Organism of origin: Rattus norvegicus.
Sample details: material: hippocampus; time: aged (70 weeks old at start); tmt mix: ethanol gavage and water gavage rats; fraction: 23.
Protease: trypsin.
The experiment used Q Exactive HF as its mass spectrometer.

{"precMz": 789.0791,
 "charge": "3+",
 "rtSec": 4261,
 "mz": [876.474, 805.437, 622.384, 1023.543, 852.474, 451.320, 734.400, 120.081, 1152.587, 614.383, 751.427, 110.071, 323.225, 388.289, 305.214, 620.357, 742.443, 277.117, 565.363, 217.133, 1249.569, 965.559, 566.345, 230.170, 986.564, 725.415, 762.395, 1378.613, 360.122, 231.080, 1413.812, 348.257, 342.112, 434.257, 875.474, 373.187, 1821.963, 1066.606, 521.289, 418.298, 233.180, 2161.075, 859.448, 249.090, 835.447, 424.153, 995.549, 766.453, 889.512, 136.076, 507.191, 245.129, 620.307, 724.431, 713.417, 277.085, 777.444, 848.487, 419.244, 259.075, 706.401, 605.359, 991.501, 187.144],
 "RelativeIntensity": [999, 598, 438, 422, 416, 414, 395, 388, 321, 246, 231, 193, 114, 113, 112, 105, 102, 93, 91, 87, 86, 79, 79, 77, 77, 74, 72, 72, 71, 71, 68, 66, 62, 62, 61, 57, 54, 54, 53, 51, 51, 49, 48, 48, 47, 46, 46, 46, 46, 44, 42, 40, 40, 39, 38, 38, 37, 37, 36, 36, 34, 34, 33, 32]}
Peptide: (tmtpro)-ESVNAAFEM(ox)TLTEGNK(tmtpro)
Probability: 99%
Not ruled out: none in contention
Modifications: a TMTpro tag on the N-terminus, oxidation on M9 and a TMTpro tag on K16 | Formula: C89[13C]14H167N21[15N]4O35S | Precursor error: +1.1 ppm | Bonds covered: 15 of 15 | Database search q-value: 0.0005 | Source protein: Enoyl-CoA hydratase, mitochondrial (Echs1, P14604) | Position in protein: 242-257 | Observed mass: 2364.215 Da | Order not shown by the fragments: none
Fragment ions:
mz,ion
120.081,immonium F
231.080,int. M(ox)T-H2O
249.090,int. M(ox)T
259.075,int. EM(ox)-H2O
277.085,int. EM(ox)
277.117,int. FE
305.214,whole tag
424.153,int. FEM(ox)
434.257,b1
451.320,y1
521.289,b2
565.363,y2
605.359,y3-NH3
620.357,b3
622.384,y3
706.401,a4
734.400,b4
751.427,y4
777.444,a5
805.437,b5
835.447,y5-NH3
852.474,y5
859.448,b6-NH3
876.474,b6
965.559,y6
995.549,a7
1023.543,b7
1066.606,y7
1152.587,b8